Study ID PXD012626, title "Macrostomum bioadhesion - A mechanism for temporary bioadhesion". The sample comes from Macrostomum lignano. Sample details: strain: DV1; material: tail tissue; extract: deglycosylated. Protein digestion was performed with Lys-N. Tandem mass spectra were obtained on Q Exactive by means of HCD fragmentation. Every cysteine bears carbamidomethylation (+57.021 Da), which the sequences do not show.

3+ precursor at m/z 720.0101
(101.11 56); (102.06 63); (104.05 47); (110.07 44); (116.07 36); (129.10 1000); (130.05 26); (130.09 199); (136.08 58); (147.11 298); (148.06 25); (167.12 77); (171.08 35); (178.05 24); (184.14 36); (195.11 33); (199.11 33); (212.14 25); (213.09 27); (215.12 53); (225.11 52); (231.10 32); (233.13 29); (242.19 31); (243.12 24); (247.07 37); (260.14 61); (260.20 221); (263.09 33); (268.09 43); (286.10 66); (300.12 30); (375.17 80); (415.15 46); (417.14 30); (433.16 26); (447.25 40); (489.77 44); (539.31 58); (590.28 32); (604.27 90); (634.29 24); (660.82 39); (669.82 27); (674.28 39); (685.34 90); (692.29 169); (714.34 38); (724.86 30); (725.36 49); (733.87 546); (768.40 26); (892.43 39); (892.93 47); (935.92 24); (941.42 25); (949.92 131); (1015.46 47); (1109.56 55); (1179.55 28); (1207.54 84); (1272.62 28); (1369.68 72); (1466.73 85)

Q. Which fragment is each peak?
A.
101.11  a1
102.06  immonium E
104.05  immonium M
129.10  y1-H2O
130.09  y1-NH3
136.08  immonium Y
147.11  y1
167.12  int. PP-CO
195.11  int. PP
213.09  int. TE-H2O
231.10  int. TE
242.19  y2-H2O
243.12  b2-NH3
247.07  int. MD
260.14  b2
260.20  y2
375.17  b3
433.16  int. DSTE
447.25  y7++
674.28  b6-H2O
685.34  y11++
692.29  b6
714.34  precursor-NH3+++
724.86  y12-H2O++
725.36  y12-NH3++
733.87  y12++
892.43  y15++
892.93  y15++ isotope
949.92  b16++
1015.46  y17++
1109.56  y9
1272.62  y10
1369.68  y11
1466.73  y12

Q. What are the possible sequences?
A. KMDSTEPPYSEARYNEIK, 99%

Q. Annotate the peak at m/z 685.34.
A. That peak, m/z 685.34, is y11++: the last 11 residues (PYSEARYNEIK), charge 2+.

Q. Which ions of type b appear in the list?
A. b2, b3, b6 and b16.